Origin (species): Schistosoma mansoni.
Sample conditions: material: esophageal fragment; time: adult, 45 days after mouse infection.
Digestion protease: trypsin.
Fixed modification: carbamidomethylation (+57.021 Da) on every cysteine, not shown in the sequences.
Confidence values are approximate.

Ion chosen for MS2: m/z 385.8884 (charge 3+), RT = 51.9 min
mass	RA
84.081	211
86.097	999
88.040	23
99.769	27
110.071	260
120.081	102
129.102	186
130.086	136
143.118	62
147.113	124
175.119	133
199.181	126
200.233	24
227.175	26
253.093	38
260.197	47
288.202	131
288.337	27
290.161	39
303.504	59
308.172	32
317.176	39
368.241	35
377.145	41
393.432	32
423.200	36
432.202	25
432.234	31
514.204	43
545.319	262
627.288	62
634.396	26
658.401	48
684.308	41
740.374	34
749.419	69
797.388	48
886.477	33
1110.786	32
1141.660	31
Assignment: VGLHDFNLLK 99%
PTMs: none | Molecular formula: C54H86N14O14 | Error: -1.2 ppm | Intensity explained: 68% | Backbone bonds with an ion: 5 of 9 | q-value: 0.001 | Protein: protein kinase C (A0A3Q0KJD6) | Residues: 307-316 | Organism: Schistosoma mansoni | Precursor neutral mass: 1154.643 Da | Stretches of unproven order: V1-L3, F6-L8
Ion assignments: 84.081 = imm K-NH3, 86.097 = imm L/I, 88.040 = imm D, 110.071 = imm H, 120.081 = imm F, 129.102 = a_2, 130.086 = y_1-NH3, 147.113 = y_1, 199.181 = int LL-CO, 227.175 = int LL, 253.093 = int HD, 260.197 = y_2, 308.172 = int GLH, 377.145 = int DFN, 423.200 = int GLHD, 514.204 = int HDFN, 634.396 = y_5, 749.419 = y_6, 886.477 = y_7